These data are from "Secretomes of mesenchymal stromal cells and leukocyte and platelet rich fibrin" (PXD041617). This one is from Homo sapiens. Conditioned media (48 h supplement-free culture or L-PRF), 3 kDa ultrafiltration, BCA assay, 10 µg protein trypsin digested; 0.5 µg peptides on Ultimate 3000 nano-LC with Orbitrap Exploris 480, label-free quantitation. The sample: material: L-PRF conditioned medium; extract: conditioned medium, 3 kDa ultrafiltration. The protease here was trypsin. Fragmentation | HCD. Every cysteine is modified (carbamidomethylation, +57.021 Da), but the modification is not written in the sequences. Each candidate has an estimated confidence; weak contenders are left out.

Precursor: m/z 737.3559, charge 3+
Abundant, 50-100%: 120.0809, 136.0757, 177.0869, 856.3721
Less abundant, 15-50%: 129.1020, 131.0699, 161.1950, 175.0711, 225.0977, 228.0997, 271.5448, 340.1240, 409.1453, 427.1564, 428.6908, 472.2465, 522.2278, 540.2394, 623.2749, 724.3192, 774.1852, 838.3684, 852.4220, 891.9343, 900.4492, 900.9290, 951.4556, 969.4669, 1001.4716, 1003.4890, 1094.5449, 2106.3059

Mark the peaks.
177.0869 [y2 +SA], 852.4220 [y8], 1094.5449 [y10 +EI], 340.1240 [b3 +DSH], 427.1564 [b4 +S], 540.2394 [b5 +L], 856.3721 [b8 +TTN], 428.6908 [b8²⁺], 969.4669 [b9 +I], 623.2749 [b11²⁺ +M[Oxidation]E], 409.1453 [b4-H2O], 522.2278 [b5-H2O], 724.3192 [b7-H2O], 838.3684 [b8-H2O], 951.4556 [b9-H2O], 175.0711 [a2], 225.0977 [int. SH], 120.0809 [F immonium]

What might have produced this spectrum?
DSHSLTTNIM[Oxidation]EILRGDFSSA
Estimated probability: 0.90

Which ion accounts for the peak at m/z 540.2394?
m/z 540.2394 corresponds to b5, i.e. the first 5 residues (DSHSL), charge 1+.

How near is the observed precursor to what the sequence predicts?
Computed m/z 737.3513, giving +6.2 ppm error.

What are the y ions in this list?
y2, y8 and y10.